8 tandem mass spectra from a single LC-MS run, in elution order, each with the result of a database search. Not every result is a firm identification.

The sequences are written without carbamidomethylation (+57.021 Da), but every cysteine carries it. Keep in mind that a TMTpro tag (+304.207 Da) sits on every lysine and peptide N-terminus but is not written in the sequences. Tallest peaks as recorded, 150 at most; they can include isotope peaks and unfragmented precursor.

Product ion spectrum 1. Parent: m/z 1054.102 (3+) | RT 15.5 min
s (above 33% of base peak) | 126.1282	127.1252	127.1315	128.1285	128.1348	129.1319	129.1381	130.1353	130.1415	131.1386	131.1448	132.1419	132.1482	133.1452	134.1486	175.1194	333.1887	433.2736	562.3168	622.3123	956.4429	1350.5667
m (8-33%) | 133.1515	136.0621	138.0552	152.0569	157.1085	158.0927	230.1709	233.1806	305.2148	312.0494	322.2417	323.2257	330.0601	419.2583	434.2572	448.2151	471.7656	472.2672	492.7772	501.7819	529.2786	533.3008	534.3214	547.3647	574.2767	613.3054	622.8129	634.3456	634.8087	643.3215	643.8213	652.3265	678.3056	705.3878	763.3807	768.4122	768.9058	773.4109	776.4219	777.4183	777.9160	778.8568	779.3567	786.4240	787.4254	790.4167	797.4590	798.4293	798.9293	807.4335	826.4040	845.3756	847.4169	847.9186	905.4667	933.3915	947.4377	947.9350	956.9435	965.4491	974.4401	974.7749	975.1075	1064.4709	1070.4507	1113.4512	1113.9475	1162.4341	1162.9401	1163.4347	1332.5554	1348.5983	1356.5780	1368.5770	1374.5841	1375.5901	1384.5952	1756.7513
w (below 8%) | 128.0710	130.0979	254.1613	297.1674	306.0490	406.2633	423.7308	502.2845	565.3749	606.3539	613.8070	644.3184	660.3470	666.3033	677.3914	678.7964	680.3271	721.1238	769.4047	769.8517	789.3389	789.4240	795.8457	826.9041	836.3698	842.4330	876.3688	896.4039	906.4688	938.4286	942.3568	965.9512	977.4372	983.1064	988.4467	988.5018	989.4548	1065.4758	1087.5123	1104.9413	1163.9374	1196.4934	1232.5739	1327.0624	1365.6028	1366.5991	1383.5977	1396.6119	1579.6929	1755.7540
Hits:
1. NNTAADTEDEES[Phospho]DGEDRGGGTS[Phospho]GVRR with an M+1 precursor (confidence 0.30)
2. NNTAADT[Phospho]EDEESDGEDRGGGTS[Phospho]GVRR with an M+1 precursor (confidence 0.15)
3. NNTAADTEDEES[Phospho]DGEDRGGGT[Phospho]SGVRR with an M+1 precursor (confidence 0.15)
4. NNTAADT[Phospho]EDEES[Phospho]DGEDRGGGTSGVRR with an M+1 precursor (confidence 0.15)
Peak assignments, assuming the first: {"175.1194": "y1", "129.1381": "tag reporter", "129.1319": "tag reporter", "130.1353": "tag reporter", "128.1285": "tag reporter", "133.1452": "tag reporter", "128.1348": "tag reporter", "130.1415": "tag reporter", "127.1315": "tag reporter", "132.1482": "tag reporter", "131.1448": "tag reporter", "127.1252": "tag reporter", "132.1419": "tag reporter", "131.1386": "tag reporter", "126.1282": "tag reporter", "134.1486": "tag reporter", "133.1515": "tag reporter", "777.4183": "b5 13C", "705.3878": "b4", "776.4219": "b5", "643.3215": "y13-98^2", "533.3008": "b2", "419.2583": "b1", "157.1085": "y1-18", "643.8213": "y13-98^2 13C", "305.2148": "tag ion", "634.3456": "b3", "1384.5952": "y13 13C", "1348.5983": "b10-17", "158.0927": "y1-17", "492.7772": "y10-98^2", "606.3539": "a3", "1383.5977": "y13", "1365.6028": "b10", "677.3914": "a4", "644.3184": "y13-98^2 13C2", "1366.5991": "b10 13C"}

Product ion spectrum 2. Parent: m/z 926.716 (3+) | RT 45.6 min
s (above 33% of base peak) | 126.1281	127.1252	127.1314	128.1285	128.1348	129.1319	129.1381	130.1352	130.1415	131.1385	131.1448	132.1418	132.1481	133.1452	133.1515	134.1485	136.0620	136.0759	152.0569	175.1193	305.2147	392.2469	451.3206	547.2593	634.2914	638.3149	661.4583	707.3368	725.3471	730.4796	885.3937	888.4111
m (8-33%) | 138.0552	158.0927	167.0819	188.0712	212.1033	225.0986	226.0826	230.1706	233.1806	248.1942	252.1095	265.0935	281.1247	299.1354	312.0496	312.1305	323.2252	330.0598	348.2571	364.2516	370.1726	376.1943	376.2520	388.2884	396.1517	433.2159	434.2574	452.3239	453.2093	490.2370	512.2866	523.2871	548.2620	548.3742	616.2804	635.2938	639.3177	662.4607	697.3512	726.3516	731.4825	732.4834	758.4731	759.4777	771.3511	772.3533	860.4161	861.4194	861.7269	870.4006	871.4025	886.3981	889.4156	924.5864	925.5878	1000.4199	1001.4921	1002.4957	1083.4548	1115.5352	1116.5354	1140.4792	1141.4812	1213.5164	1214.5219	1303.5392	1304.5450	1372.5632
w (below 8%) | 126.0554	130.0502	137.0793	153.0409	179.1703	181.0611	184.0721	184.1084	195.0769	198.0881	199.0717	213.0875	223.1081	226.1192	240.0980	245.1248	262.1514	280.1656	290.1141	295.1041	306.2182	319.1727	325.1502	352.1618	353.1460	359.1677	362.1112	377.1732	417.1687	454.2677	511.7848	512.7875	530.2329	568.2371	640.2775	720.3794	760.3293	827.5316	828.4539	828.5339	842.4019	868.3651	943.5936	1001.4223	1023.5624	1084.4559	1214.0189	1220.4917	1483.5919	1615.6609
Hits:
1. SMDSYLNQS[Phospho]YGM[Oxidation]DNHSGGGGGSR with an M+1 precursor (confidence 0.90)
2. SMDSYLNQSY[Phospho]GM[Oxidation]DNHSGGGGGSR with an M+1 precursor (confidence 0.10)
Calculated mass: 2776.1179 Da; Intensity explained: 68%; Backbone bonds with an ion: 18 of 22
Peak assignments, assuming the first: {"133.1452": "tag reporter", "132.1418": "tag reporter", "131.1385": "tag reporter", "634.2914": "y8", "725.3471": "b4", "131.1448": "tag reporter", "638.3149": "b3", "132.1481": "tag reporter", "130.1415": "tag reporter", "547.2593": "y7", "136.0759": "imm(Y)", "134.1485": "tag reporter", "888.4111": "b5", "129.1319": "tag reporter", "126.1281": "tag reporter", "133.1515": "tag reporter", "127.1314": "tag reporter", "128.1285": "tag reporter", "129.1381": "tag reporter", "130.1352": "tag reporter", "127.1252": "tag reporter", "128.1348": "tag reporter", "885.3937": "y10", "305.2147": "tag ion", "392.2469": "b1", "707.3368": "b4-18", "175.1193": "y1", "860.4161": "a5", "771.3511": "y9", "1001.4921": "b6", "635.2938": "y8 13C", "889.4156": "b5 13C", "726.3516": "b4 13C", "490.2370": "y6", "870.4006": "b5-18", "1140.4792": "y13-64", "548.2620": "y7 13C", "616.2804": "y8-18", "886.3981": "y10 13C", "158.0927": "y1-17", "1303.5392": "y14-64", "523.2871": "b2", "1304.5450": "y14-64 13C", "861.4194": "a5 13C", "639.3177": "b3 13C", "433.2159": "y5", "1002.4957": "b6 13C", "697.3512": "a4", "1115.5352": "b7", "1000.4199": "y11", "1141.4812": "y13-64 13C", "1116.5354": "b7 13C", "772.3533": "y9 13C", "364.2516": "a1", "1083.4548": "y12-64", "376.1943": "y4", "225.0986": "int HS", "871.4025": "b5-18 13C", "252.1095": "int NH", "868.3651": "y10-17", "245.1248": "y2-17", "1001.4223": "y11 13C", "137.0793": "imm(Y) 13C", "377.1732": "y9-18^2", "319.1727": "y3", "262.1514": "y2", "359.1677": "y4-17", "530.2329": "y7-17", "1084.4559": "y12-64 13C", "306.2182": "tag ion 13C"}

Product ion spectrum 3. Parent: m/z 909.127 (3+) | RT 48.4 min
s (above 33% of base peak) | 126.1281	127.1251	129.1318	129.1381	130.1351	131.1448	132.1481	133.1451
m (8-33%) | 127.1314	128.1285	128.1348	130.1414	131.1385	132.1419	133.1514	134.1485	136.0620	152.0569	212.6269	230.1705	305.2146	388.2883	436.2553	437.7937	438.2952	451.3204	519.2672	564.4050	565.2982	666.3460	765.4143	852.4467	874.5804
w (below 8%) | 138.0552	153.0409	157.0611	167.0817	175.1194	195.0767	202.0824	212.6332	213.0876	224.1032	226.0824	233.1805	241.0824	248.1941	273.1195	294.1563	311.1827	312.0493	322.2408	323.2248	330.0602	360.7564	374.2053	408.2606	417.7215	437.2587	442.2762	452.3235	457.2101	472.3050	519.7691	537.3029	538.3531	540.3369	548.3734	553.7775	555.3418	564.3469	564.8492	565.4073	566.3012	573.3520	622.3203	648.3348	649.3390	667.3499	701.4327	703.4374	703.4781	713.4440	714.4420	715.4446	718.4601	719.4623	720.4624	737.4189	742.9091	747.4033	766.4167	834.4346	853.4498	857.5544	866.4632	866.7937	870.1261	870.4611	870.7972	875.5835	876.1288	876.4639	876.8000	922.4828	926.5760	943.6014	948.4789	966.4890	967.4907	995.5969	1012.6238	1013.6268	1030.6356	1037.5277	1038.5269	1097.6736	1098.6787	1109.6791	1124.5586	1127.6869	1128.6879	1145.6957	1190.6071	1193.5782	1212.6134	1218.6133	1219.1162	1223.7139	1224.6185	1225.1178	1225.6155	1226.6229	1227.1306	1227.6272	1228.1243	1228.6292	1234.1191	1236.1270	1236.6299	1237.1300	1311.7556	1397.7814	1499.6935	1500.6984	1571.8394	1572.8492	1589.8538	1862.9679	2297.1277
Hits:
1. METVSNASSSSNPSS[Phospho]PGRIK with an M+1 precursor (confidence 0.98)
Calculated mass: 2723.3447 Da; Intensity explained: 76%; Backbone bonds with an ion: 13 of 19
Peak assignments: {"126.1281": "tag reporter", "132.1481": "tag reporter", "129.1318": "tag reporter", "129.1381": "tag reporter", "133.1451": "tag reporter", "127.1251": "tag reporter", "130.1351": "tag reporter", "131.1448": "tag reporter", "437.7937": "y5^2", "127.1314": "tag reporter", "130.1414": "tag reporter", "451.3204": "y1", "128.1285": "tag reporter", "132.1419": "tag reporter", "128.1348": "tag reporter", "666.3460": "b3", "874.5804": "y5", "565.2982": "b2", "131.1385": "tag reporter", "305.2146": "tag ion", "765.4143": "b4", "133.1514": "tag reporter", "134.1485": "tag reporter", "436.2553": "b1", "438.2952": "y5^2 13C", "564.4050": "y2", "852.4467": "b5", "408.2606": "a1", "1037.5277": "b7", "875.5835": "y5 13C", "648.3348": "b3-18", "966.4890": "b6", "747.4033": "b4-18", "452.3235": "y1 13C", "472.3050": "y6-98^2", "667.3499": "b3 13C", "737.4189": "a4", "1127.6869": "y8-98", "1038.5269": "b7 13C", "311.1827": "int PGR", "1128.6879": "y8-98 13C", "1499.6935": "b12", "834.4346": "b5-18", "766.4167": "b4 13C", "564.3469": "y8-98^2", "876.4639": "prec-98^3 13C", "202.0824": "int SN", "967.4907": "b6 13C", "537.3029": "a2", "876.1288": "prec-98^3", "566.3012": "b2 13C", "564.8492": "y8-98^2 13C", "943.6014": "y6-98", "948.4789": "b6-18", "853.4498": "b5 13C", "649.3390": "b3-18 13C", "1030.6356": "y7-98", "437.2587": "b1 13C", "1124.5586": "b8", "1193.5782": "b9-18", "273.1195": "int SNA", "1589.8538": "y13-98", "1500.6984": "b12 13C", "565.4073": "y2 13C", "703.4781": "y3-17", "360.7564": "y3^2", "857.5544": "y5-17", "876.8000": "prec-98^3 13C2"}

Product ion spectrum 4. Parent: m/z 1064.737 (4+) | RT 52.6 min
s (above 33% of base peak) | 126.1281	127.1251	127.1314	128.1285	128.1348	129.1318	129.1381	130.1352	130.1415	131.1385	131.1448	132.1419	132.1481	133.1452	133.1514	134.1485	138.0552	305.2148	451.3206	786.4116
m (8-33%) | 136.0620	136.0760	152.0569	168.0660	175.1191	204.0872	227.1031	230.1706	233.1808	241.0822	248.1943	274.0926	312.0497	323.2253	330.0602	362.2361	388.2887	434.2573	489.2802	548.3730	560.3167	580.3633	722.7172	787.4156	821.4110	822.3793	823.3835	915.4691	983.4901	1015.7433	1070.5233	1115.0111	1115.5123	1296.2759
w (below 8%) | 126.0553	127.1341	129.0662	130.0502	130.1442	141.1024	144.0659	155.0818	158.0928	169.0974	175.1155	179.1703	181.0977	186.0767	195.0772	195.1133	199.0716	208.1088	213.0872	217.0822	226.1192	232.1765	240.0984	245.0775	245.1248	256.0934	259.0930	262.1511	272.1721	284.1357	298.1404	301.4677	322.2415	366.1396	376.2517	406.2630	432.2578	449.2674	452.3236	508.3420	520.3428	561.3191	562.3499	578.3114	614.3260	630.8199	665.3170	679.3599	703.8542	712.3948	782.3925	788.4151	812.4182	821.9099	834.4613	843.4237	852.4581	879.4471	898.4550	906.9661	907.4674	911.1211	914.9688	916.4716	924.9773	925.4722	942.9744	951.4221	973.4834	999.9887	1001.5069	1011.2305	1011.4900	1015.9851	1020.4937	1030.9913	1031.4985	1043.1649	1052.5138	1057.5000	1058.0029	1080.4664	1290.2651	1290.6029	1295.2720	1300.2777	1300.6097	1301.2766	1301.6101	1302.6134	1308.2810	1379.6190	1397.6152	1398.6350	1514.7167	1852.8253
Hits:
1. GSEEDEEEKLEDDDKS[Phospho]EES[Phospho]SQPEAGAVSR with an M+2 precursor (confidence 0.70)
2. GSEEDEEEKLEDDDKS[Phospho]EESS[Phospho]QPEAGAVSR with an M+2 precursor (confidence 0.25)
Peak assignments, assuming the first: {"129.1318": "tag reporter", "127.1314": "tag reporter", "132.1481": "tag reporter", "128.1285": "tag reporter", "133.1452": "tag reporter", "130.1415": "tag reporter", "129.1381": "tag reporter", "126.1281": "tag reporter", "128.1348": "tag reporter", "127.1251": "tag reporter", "133.1514": "tag reporter", "130.1352": "tag reporter", "131.1385": "tag reporter", "132.1419": "tag reporter", "131.1448": "tag reporter", "134.1485": "tag reporter", "786.4116": "y8", "305.2148": "tag ion", "560.3167": "y6", "822.3793": "b5", "175.1191": "y1", "787.4156": "y8 13C", "983.4901": "y10-18", "362.2361": "b1", "823.3835": "b5 13C", "489.2802": "y5", "1115.5123": "b14^2 13C", "1070.5233": "y11-98", "1115.0111": "b14^2", "821.4110": "b9^2", "578.3114": "b3", "788.4151": "y8 13C2", "1080.4664": "b7", "999.9887": "b12^2", "262.1511": "y2", "1001.5069": "y10", "821.9099": "b9^2 13C", "298.1404": "int PEA", "158.0928": "y1-17", "561.3191": "y6 13C", "1057.5000": "b13^2", "127.1341": "tag reporter", "951.4221": "b6", "432.2578": "y4", "245.1248": "y2-17", "449.2674": "b2", "130.1442": "tag reporter", "1058.0029": "b13^2 13C"}

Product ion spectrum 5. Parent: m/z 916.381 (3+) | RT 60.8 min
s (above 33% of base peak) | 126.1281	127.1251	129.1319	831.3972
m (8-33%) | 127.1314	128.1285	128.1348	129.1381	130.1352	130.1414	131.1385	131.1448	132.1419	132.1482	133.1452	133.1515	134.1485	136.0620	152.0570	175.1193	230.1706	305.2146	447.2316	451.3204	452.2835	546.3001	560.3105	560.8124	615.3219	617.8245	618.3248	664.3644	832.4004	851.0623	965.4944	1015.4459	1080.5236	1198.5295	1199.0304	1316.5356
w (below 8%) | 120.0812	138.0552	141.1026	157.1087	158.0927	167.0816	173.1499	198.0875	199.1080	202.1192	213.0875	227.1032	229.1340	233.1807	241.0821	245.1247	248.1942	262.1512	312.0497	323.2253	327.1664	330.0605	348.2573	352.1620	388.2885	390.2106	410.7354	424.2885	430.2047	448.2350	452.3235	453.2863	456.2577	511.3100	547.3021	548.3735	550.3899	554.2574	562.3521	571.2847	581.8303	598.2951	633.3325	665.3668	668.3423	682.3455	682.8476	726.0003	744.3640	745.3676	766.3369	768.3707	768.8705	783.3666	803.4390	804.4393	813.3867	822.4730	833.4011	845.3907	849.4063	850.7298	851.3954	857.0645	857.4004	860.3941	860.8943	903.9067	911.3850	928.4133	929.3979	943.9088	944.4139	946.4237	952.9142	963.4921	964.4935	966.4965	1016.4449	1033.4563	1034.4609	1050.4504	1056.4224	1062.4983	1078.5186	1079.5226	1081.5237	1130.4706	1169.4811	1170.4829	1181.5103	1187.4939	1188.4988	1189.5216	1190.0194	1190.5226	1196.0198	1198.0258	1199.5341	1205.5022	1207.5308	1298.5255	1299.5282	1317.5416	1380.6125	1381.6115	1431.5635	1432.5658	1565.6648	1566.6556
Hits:
1. FPDRLADDEGDS[Phospho]DSES[Phospho]VGQSR with an M+1 precursor (confidence 0.65)
2. FPDRLADDEGDS[Phospho]DS[Phospho]ESVGQSR with an M+1 precursor (confidence 0.35)
Peak assignments, assuming the first: {"126.1281": "tag reporter", "129.1319": "tag reporter", "831.3972": "y8-98", "127.1251": "tag reporter", "127.1314": "tag reporter", "129.1381": "tag reporter", "128.1348": "tag reporter", "130.1352": "tag reporter", "132.1482": "tag reporter", "133.1452": "tag reporter", "128.1285": "tag reporter", "452.2835": "b1", "131.1448": "tag reporter", "130.1414": "tag reporter", "132.1419": "tag reporter", "131.1385": "tag reporter", "133.1515": "tag reporter", "134.1485": "tag reporter", "560.3105": "b7^2", "447.2316": "y4", "546.3001": "y5", "617.8245": "b8^2", "618.3248": "b8^2 13C", "615.3219": "y6-98", "175.1193": "y1", "305.2146": "tag ion", "832.4004": "y8-98 13C", "664.3644": "b3", "560.8124": "b7^2 13C", "860.3941": "b13-98^2", "860.8943": "b13-98^2 13C", "262.1512": "y2", "424.2885": "a1", "768.3707": "b11^2", "803.4390": "b4-17", "158.0927": "y1-17", "456.2577": "int DRLA", "410.7354": "b4^2", "245.1247": "y2-17", "430.2047": "y4-17", "946.4237": "y9-98", "768.8705": "b11^2 13C", "453.2863": "b1 13C", "744.3640": "y7-98", "547.3021": "y5 13C", "665.3668": "b3 13C", "668.3423": "int PDRLAD", "833.4011": "y8-98 13C2", "120.0812": "imm(F)", "682.3455": "b9^2", "745.3676": "y7-98 13C", "682.8476": "b9^2 13C", "390.2106": "y3", "448.2350": "y4 13C", "157.1087": "y1-18", "804.4393": "b4-17 13C", "903.9067": "b14-98^2"}

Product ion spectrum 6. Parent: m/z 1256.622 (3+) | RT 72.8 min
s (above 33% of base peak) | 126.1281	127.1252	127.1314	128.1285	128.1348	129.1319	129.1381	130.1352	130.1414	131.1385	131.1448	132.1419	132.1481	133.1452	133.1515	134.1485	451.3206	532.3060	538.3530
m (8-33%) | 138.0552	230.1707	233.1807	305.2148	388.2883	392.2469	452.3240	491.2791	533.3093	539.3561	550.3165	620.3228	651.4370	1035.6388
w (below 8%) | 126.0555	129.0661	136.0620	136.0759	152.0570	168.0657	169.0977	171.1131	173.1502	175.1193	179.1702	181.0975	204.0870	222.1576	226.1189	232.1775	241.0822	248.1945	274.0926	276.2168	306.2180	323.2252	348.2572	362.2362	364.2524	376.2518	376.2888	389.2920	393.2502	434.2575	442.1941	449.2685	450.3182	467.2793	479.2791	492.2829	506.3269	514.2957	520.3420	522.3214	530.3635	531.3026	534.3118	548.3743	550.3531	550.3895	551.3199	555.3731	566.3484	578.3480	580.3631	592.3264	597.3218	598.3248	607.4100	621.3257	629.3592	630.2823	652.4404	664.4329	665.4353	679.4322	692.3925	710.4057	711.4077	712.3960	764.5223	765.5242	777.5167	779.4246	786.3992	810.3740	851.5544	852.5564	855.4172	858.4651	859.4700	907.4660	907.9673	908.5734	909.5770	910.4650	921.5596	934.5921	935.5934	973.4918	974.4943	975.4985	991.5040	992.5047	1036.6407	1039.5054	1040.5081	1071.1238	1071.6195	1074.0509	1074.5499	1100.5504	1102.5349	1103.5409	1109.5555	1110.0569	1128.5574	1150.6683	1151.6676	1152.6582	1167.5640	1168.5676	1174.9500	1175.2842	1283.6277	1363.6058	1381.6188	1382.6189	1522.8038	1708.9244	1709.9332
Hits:
1. SGT[Phospho]PTQDEMMDKPTSSSVDTMSLLSK with an M+2 precursor (confidence 0.40)
2. SGTPTQDEMMDKPTSSSVDT[Phospho]MSLLSK with an M+2 precursor (confidence 0.10)
3. SGTPTQDEMMDKPTSSS[Phospho]VDTMSLLSK with an M+2 precursor (confidence 0.10)
4. SGTPTQDEMMDKPTSS[Phospho]SVDTMSLLSK with an M+2 precursor (confidence 0.10)
Peak assignments, assuming the first: {"532.3060": "b3-98", "128.1285": "tag reporter", "130.1352": "tag reporter", "129.1319": "tag reporter", "451.3206": "y1", "127.1314": "tag reporter", "133.1452": "tag reporter", "127.1252": "tag reporter", "132.1419": "tag reporter", "128.1348": "tag reporter", "129.1381": "tag reporter", "134.1485": "tag reporter", "132.1481": "tag reporter", "133.1515": "tag reporter", "131.1448": "tag reporter", "131.1385": "tag reporter", "130.1414": "tag reporter", "126.1281": "tag reporter", "538.3530": "y2", "305.2148": "tag ion", "392.2469": "b1", "651.4370": "y3", "533.3093": "b3-98 13C", "452.3240": "y1 13C", "539.3561": "y2 13C", "973.4918": "b7-98", "851.5544": "y5", "449.2685": "b2", "764.5223": "y4", "652.4404": "y3 13C", "765.5242": "y4 13C", "974.4943": "b7-98 13C", "364.2524": "a1", "306.2180": "tag ion 13C", "393.2502": "b1 13C", "858.4651": "b6-98", "442.1941": "int PTQD", "630.2823": "b3", "852.5564": "y5 13C", "1102.5349": "b8-98", "629.3592": "b4-98", "534.3118": "b3-98 13C2", "975.4985": "b7-98 13C2", "1103.5409": "b8-98 13C", "859.4700": "b6-98 13C", "530.3635": "int KP", "520.3420": "y2-18", "810.3740": "b5-18"}

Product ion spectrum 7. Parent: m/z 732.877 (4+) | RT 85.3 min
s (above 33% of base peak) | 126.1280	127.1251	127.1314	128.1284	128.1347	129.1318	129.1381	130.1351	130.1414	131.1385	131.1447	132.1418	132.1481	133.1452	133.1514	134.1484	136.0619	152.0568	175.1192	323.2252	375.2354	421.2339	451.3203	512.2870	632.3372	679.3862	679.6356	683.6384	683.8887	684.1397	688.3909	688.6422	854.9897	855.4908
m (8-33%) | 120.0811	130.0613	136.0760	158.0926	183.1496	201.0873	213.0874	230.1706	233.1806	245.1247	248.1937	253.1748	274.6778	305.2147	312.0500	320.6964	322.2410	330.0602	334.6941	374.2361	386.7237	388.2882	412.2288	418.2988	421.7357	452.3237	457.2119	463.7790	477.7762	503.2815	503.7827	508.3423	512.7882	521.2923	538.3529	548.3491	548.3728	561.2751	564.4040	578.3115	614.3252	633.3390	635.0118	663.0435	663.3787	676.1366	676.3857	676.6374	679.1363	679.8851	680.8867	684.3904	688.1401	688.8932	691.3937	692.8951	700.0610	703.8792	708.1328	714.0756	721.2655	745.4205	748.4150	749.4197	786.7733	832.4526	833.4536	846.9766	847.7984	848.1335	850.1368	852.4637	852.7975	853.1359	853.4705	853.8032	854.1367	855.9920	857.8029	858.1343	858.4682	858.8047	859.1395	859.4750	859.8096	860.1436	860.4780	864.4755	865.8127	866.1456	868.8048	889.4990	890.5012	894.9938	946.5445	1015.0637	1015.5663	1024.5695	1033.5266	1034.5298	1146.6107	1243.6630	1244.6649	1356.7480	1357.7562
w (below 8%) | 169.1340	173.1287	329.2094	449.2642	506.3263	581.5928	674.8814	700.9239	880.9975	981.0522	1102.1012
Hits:
1. SRHSS[Phospho]IS[Phospho]PVRLPLNSSLGAELSR with an M+1 precursor (confidence 0.90)
2. SRHS[Phospho]SIS[Phospho]PVRLPLNSSLGAELSR with an M+1 precursor (confidence 0.05)
Calculated mass: 2926.4752 Da; Intensity explained: 52%; Backbone bonds with an ion: 12 of 22
Peak assignments, assuming the first: {"127.1251": "tag reporter", "129.1318": "tag reporter", "132.1418": "tag reporter", "129.1381": "tag reporter", "128.1347": "tag reporter", "127.1314": "tag reporter", "130.1351": "tag reporter", "132.1481": "tag reporter", "128.1284": "tag reporter", "854.9897": "y16^2", "130.1414": "tag reporter", "131.1447": "tag reporter", "131.1385": "tag reporter", "133.1452": "tag reporter", "126.1280": "tag reporter", "133.1514": "tag reporter", "134.1484": "tag reporter", "421.2339": "b5-98^2", "855.4908": "y16^2 13C", "175.1192": "y1", "632.3372": "y6", "375.2354": "y3", "305.2147": "tag ion", "1243.6630": "y12", "745.4205": "y7", "855.9920": "y16^2 13C2", "477.7762": "b6-98^2", "1244.6649": "y12 13C", "889.4990": "y17-98^2", "832.4526": "y8", "274.6778": "b2^2", "158.0926": "y1-17", "1356.7480": "y13", "334.6941": "b3-17^2", "633.3390": "y6 13C", "1033.5266": "y10", "748.4150": "y14-17^2", "561.2751": "b7-98^2", "245.1247": "y2-17", "833.4536": "y8 13C", "548.3491": "b2", "1034.5298": "y10 13C", "708.1328": "prec-98^4", "421.7357": "b5-98^2 13C", "386.7237": "b4^2", "1357.7562": "y13 13C", "1146.6107": "y11", "614.3252": "y6-18"}

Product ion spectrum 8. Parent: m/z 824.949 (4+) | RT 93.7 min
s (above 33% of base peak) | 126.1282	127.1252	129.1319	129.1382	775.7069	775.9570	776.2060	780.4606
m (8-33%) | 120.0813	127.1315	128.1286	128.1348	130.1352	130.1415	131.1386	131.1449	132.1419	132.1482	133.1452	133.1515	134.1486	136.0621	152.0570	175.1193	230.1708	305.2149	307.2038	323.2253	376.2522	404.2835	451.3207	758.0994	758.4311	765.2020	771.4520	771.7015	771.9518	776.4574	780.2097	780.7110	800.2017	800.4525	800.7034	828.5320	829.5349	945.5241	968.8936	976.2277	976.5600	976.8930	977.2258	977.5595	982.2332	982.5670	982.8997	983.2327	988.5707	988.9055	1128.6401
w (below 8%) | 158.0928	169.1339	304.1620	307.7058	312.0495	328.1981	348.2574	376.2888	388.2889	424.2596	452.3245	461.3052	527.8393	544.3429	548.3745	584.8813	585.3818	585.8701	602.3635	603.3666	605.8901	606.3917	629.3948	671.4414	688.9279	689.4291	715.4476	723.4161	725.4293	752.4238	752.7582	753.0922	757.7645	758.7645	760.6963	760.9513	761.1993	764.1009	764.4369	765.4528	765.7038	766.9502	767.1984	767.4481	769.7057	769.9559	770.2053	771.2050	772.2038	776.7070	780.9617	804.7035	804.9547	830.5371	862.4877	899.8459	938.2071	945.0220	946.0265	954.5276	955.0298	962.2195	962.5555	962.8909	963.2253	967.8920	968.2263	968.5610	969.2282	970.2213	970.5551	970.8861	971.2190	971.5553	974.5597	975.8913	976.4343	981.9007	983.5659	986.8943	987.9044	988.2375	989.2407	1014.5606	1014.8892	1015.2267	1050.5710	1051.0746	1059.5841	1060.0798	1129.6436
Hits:
1. VGPLVAGRRPS[Phospho]ALS[Phospho]QGRGQDLLGTVGIR with an M+2 precursor (confidence 0.90)
Calculated mass: 3293.7447 Da; Intensity explained: 36%; Backbone bonds with an ion: 10 of 27
Peak assignments: {"126.1282": "tag reporter", "129.1319": "tag reporter", "129.1382": "tag reporter", "127.1252": "tag reporter", "828.5320": "y8", "175.1193": "y1", "127.1315": "tag reporter", "130.1352": "tag reporter", "829.5349": "y8 13C", "132.1482": "tag reporter", "128.1348": "tag reporter", "128.1286": "tag reporter", "133.1452": "tag reporter", "131.1449": "tag reporter", "130.1415": "tag reporter", "132.1419": "tag reporter", "131.1386": "tag reporter", "404.2835": "b1", "134.1486": "tag reporter", "305.2149": "tag ion", "133.1515": "tag reporter", "1128.6401": "y11", "376.2888": "a1", "715.4476": "y7", "461.3052": "b2", "602.3635": "y6", "1129.6436": "y11 13C", "158.0928": "y1-17", "830.5371": "y8 13C2", "605.8901": "b9^2", "527.8393": "b8^2", "671.4414": "b4", "606.3917": "b9^2 13C", "603.3666": "y6 13C", "688.9279": "b11-98^2", "328.1981": "y3-17", "689.4291": "b11-98^2 13C"}

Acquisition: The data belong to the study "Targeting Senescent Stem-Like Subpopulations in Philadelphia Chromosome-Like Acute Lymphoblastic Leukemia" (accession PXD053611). This one is from Mus musculus. The sample: run type: fraction series; material: leukemia cells from xenograft; health: CRLF2-rearranged Ph-like B-cell acute lymphoblastic leukemia; treatment: ruxolitinib in vivo; extract: TiO2 phosphopeptide enrichment; mixed channels: ruxolitinib 0, 3, 7, 28, 56 days in two xenograft models; fraction: 3. The digesting enzyme was trypsin. Spectra were recorded on Q Exactive HF using HCD fragmentation.